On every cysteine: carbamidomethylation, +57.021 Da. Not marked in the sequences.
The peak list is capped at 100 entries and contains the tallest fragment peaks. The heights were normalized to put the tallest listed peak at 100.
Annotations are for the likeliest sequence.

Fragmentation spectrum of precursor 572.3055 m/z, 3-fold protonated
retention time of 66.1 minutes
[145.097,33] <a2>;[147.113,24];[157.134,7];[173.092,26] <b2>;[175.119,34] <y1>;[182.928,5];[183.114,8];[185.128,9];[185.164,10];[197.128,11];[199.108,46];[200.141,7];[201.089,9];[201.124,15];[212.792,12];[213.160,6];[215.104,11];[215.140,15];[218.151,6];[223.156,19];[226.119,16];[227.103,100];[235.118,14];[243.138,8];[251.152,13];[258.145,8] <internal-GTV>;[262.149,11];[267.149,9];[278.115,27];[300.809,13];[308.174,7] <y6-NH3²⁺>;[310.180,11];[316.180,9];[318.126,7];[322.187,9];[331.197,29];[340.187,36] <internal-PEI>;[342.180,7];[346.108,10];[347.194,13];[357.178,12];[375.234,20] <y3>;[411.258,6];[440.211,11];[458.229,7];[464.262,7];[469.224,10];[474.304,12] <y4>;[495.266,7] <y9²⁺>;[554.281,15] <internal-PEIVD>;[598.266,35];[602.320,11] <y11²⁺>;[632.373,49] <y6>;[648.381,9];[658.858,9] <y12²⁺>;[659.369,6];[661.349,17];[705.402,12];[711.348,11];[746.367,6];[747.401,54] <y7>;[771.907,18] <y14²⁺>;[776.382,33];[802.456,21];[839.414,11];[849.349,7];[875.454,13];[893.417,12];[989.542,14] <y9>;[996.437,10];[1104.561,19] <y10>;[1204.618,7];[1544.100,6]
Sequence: ATPEIVDNKDGTVTVR
Probability: 99%
Alternatives: none found
Calculated monoisotopic mass: 1713.8897 Da; Precursor mass error: +2.9 ppm; Intensity explained: 32%; Bonds covered: 10 of 15; Protein match: Filamin B (Flnb, A0A0G2JXT8); Position in protein: 1772-1787; Measured neutral mass: 1713.895 Da

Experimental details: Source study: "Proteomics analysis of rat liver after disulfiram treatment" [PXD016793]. In terms of species, the sample is from Rattus norvegicus. Sample details: strain: Sprague-Dawley; material: liver; treatment: disulfiram; dose: 100 mg/kg body weight; medium: standard diet; time: 12 weeks. The enzyme used for digestion was trypsin. How were the spectra acquired? On Q Exactive, using HCD.